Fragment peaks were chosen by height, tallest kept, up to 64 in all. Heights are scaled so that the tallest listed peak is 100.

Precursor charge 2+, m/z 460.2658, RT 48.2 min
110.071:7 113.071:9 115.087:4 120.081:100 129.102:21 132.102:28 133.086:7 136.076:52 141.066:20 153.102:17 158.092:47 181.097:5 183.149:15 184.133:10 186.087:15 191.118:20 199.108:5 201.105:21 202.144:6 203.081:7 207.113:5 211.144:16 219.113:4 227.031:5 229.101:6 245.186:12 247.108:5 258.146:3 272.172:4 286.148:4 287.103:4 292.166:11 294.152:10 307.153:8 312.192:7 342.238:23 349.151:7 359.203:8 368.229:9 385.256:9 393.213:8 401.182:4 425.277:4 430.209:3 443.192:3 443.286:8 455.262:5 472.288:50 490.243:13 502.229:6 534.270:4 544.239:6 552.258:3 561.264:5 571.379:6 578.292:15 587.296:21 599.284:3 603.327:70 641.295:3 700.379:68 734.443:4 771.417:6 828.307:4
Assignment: NAYKTPLL
P(correct): 99%
PTMs: none
Molecular formula: C43H70N10O12
Matched intensity: 27%
Bonds covered: 6 of 7
Organism: Homo sapiens
Measured neutral mass: 918.517 Da
Residues whose order the peaks leave open: N1-A2
Labelled peaks: 132.102: y1; 136.076: Y immonium; 158.092: a2; 186.087: b2; 245.186: y2; 312.192: int TPL; 342.238: y3; 349.151: b3; 393.213: int YKT; 425.277: y4-H2O; 443.286: y4; 561.264: b5-NH3; 571.379: y5; 578.292: b5; 734.443: y6

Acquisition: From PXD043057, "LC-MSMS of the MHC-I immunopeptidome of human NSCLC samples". The sample under study is from Homo sapiens. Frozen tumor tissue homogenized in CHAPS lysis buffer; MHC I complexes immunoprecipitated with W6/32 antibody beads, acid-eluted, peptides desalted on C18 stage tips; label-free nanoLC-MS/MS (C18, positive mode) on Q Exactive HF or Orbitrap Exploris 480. Sample details: material: lung tumor tissue; clinical group: non-small cell lung carcinoma; extract: MHC class I immunoprecipitation (W6/32), eluted peptides. The workflow contained no protease digestion step.